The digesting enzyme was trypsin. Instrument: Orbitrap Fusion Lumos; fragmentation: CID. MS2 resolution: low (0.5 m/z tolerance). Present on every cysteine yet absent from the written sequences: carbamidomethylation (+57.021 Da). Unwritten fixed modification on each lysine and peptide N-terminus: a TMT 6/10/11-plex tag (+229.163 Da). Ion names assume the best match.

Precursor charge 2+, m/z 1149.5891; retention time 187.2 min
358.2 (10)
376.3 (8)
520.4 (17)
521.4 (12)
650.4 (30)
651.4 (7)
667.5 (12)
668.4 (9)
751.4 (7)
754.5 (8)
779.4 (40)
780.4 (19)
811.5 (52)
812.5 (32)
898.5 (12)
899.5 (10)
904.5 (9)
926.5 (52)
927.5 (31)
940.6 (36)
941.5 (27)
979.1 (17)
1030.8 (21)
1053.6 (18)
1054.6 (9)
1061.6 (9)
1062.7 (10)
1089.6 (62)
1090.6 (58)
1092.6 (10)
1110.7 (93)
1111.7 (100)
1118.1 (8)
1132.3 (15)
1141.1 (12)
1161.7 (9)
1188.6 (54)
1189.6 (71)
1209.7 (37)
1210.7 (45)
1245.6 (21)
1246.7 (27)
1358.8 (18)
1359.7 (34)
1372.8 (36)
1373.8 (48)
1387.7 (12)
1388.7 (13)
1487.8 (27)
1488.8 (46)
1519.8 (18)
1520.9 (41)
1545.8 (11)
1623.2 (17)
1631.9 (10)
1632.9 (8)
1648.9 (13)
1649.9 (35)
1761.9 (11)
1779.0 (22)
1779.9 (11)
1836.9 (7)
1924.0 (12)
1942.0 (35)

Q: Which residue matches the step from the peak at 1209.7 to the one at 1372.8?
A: Gap of 163.1 observed, consistent with residue mass 163.1 for tyrosine (Y).

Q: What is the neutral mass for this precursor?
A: 2297.164 Da, from (m/z − 1.00728) × 2.

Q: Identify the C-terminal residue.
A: K = lysine.

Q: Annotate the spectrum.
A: 376.3: y1 +K | 520.4: y3 +GS | 667.5: y4 +F | 754.5: y5 +S | 811.5: y6 +G | 940.6: y7 +E | 1053.6: y8 +L | 1110.7: y9 +G | 1209.7: y10 +V | 1372.8: y11 +Y | 1519.8: y12 +F | 1648.9: y13 +E | 358.2: b1 +Q | 521.4: b2 +Y | 650.4: b3 +E | 779.4: b4 +E | 926.5: b5 +F | 1089.6: b6 +Y | 1188.6: b7 +V | 1245.6: b8 +G | 1358.8: b9 +L | 1487.8: b10 +E | 1631.9: b12 +GS | 1779.0: b13 +F | 1092.6: y9-H2O | 1924.0: y15-NH3 | 1761.9: b13-NH3 | 751.4: a4 | 898.5: a5 | 1061.6: a6 | 651.4: b3 iso1 | 780.4: b4 iso1 | 812.5: y6 iso1 | 927.5: b5 iso1 | 941.5: y7 iso1 | 1054.6: y8 iso1 | 1632.9: b12 iso1 | 1779.9: b13 iso1

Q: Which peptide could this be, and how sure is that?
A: QYEEFYVGLEGSFGSK [very high]

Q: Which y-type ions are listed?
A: y1, y3, y4, y5, y6, y7, y8, y9, y10, y11, y12 and y13.

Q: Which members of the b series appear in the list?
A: b1, b2, b3, b4, b5, b6, b7, b8, b9, b10, b12 and b13.

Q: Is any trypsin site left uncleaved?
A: None.

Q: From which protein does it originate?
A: DNA replication licensing factor MCM3 (MCM3, P25205), residues 94 to 109.